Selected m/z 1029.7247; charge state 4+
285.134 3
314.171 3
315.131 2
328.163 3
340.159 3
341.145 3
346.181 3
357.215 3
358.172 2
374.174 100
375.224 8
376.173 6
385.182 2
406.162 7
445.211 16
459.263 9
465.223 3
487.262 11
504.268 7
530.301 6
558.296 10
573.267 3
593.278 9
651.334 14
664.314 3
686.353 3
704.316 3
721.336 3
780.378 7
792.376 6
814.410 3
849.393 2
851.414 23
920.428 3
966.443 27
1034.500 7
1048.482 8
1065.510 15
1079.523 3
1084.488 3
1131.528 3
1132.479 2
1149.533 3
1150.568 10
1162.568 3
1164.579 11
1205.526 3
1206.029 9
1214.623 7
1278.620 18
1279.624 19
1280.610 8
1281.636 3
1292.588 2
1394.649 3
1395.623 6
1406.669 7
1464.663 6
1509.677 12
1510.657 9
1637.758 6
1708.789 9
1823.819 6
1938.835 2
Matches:
- LMEIAQQQHAQQQTAGADASANN(deam)AKDDDVVDAEFEEVK [80%]
- LMEIAQQQHAQQQTAGADASAN(deam)NAKDDDVVDAEFEEVK [15%]
The site of the modification is ambiguous.
Measured neutral mass: 4114.870 Da
Ion assignments under the best match: b3 at 374.174, y8 at 966.443, y7 at 851.414, y11 at 1279.624, b11 at 1278.620, int. MEIA at 445.211, y9 at 1065.510, y5 at 651.334, y13 at 1509.677, b4 at 487.262, y10 at 1164.579, b10 at 1150.568, b5 at 558.296, y29-NH3++ at 1510.657, y15 at 1708.789, a4 at 459.263, y23++ M+1 at 1206.029, y3 at 375.224, y19++ at 1048.482, y4 at 504.268, b12 at 1406.669, int. EFE at 406.162, y6 at 780.378, y14 at 1637.758, y16 at 1823.819, a5 at 530.301, y3-H2O at 357.215, y23++ at 1205.526, b7 at 814.410, int. QQT-H2O at 340.159, y12 at 1394.649, int. EIA at 314.171, b6 at 686.353, b9 at 1079.523, a3 at 346.181, int. QQHA at 465.223, int. AQQ at 328.163, int. QQQ at 385.182, int. AGAD at 315.131, int. QQT at 358.172

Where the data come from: Sample from Escherichia coli. Experimental condition: run type: fraction series; material: cells; pool: peptides of all growth temperatures (37°C and 42°C); extract: high pH reversed-phase peptide fraction. Digest: trypsin. These spectra were measured on Q Exactive.